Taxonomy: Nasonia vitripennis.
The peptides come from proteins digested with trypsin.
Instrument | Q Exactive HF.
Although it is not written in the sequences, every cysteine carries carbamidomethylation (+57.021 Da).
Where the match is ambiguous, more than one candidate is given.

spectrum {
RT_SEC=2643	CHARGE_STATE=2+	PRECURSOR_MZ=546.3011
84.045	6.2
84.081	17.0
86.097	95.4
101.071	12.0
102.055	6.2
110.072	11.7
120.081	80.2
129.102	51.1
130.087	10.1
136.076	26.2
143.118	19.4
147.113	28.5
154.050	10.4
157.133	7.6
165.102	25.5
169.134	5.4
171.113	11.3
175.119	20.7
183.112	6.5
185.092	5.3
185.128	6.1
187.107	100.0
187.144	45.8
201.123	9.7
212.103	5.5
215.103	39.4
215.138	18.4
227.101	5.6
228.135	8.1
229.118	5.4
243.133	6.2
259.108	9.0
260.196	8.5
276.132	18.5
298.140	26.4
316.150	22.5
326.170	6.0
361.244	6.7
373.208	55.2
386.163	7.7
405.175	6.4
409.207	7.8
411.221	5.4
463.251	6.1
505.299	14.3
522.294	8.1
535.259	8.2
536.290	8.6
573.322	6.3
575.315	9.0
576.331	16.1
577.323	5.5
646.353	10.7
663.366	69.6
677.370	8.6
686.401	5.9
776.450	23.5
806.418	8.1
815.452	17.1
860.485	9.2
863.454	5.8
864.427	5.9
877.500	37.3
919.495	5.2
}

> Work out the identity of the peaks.
147.113 is y1+, 260.196 is y2+, 361.244 is y3+, 505.299 is y5+, 576.331 is y6+, 663.366 is y7+, 776.450 is y8+, 877.500 is y9+, 215.103 is b2+, 316.150 is b3+, 129.102 is y1-H2O+, 130.087 is y1-NH3+, 298.140 is b3-H2O+, 411.221 is b4-H2O+, 187.107 is a2+, 183.112 is internal-VT-H2O, 187.144 is internal-TL-CO, 201.123 is internal-VT, 215.138 is internal-TL, 373.208 is internal-TLSA, 84.081 is imm(K-NH3), 86.097 is imm(L/I)

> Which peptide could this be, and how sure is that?
DVTLSAGSTLK (almost certain)

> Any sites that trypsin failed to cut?
Missed cleavages: none.